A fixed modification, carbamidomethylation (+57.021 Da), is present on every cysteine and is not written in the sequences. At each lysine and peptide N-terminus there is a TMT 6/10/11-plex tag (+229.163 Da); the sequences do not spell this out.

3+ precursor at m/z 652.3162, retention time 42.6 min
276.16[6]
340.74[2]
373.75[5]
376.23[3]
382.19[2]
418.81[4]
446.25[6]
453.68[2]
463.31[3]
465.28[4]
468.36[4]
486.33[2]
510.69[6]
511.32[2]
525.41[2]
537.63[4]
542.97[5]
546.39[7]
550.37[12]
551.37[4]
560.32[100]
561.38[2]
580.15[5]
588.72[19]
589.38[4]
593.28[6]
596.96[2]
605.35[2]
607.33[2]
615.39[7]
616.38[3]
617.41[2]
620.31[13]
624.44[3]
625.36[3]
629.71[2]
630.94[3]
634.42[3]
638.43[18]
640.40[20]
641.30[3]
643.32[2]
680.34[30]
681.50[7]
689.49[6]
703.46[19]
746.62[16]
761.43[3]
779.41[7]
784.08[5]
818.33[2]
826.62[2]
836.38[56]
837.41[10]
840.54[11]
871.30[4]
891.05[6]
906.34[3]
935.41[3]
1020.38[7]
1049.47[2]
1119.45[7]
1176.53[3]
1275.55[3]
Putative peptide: QEQMCNVGVSM(ox)GLTR
Estimated confidence: 0.99
Modified residues: oxidation on M11
Molecular formula: C75[13C]4H136N23[15N]O27S3
Calculated monoisotopic mass: 1953.9273 Da
Share of listed intensity explained: 67%
Bond coverage: 10 of 14
From protein: Guanine nucleotide-binding protein-like 3 (GNL3, Q9BVP2)
Organism: Homo sapiens
Measured neutral mass: 1953.927 Da
Order taken from the database: Q1-Q3, M4-C5, G12-L13
What each peak is:
y2 276.16
y4 446.25
y5 593.28
y6 680.34
y7 779.41
y8 836.38
y8^2+ 418.81
y9 935.41
y9^2+ 468.36
y10 1049.47
y10^2+ 525.41
b3 615.39
b5 906.34
b6 1020.38
b7 1119.45
b7^2+ 560.32
b8 1176.53
b8^2+ 588.72
b9 1275.55
b9^2+ 638.43
b13^2+ 840.54
b14^2+ 891.05
y7-H2O 761.43
b11-H2O^2+ 746.62
b3 iso1 616.38
y6 iso1 681.50
y8 iso1 837.41

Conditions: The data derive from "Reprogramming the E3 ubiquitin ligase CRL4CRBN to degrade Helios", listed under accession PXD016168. The sample analysed here came from Homo sapiens. Experimental condition: run type: fraction series; strain: Jurkat; material: cells; health: T-cell acute lymphoblastic leukemia cell line; time: 4 hours; tmt channels: vehicle (DMSO) x3, ALV1 1 µM, ALV2 1 µM; fraction: 1. Proteins were proteolysed with trypsin. MS instrument: Orbitrap Fusion Lumos | fragmentation: CID. Fragment masses are of low resolution, good to about 0.5 m/z.